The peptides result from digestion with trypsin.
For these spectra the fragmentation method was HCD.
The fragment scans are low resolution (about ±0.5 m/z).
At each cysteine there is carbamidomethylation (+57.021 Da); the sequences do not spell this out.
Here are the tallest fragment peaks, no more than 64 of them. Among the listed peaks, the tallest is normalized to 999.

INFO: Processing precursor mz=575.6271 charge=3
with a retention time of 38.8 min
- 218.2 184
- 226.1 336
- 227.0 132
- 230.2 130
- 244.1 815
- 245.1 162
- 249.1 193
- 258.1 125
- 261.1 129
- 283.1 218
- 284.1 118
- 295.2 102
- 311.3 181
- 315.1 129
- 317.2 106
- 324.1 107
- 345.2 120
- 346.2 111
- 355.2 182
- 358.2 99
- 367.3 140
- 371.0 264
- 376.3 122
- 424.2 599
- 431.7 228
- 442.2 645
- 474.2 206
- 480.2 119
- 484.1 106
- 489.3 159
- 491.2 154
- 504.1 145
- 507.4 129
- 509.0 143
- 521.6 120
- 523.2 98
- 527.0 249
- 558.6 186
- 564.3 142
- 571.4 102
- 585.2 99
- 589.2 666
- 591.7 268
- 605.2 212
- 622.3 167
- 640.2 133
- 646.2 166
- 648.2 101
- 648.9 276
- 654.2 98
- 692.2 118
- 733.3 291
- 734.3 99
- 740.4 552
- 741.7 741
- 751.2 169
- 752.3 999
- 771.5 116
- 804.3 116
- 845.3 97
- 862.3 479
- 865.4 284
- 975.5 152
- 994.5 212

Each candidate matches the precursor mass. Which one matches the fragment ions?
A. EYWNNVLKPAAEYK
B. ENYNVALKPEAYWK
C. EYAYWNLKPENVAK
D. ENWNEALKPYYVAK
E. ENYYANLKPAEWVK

D; ENWNEALKPYYVAK. Tally of matched b and y ions: 0 for A, 5 for B, 5 for C, 11 for D and 3 for E.

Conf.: 99%
Peaks accounted for:
218.2  y2+
226.1  b2-H2O+
244.1  b2+
317.2  y3+
371.0  y6++
480.2  y4+
491.2  y8++
591.7  y10++
740.4  y6+
741.7  y12++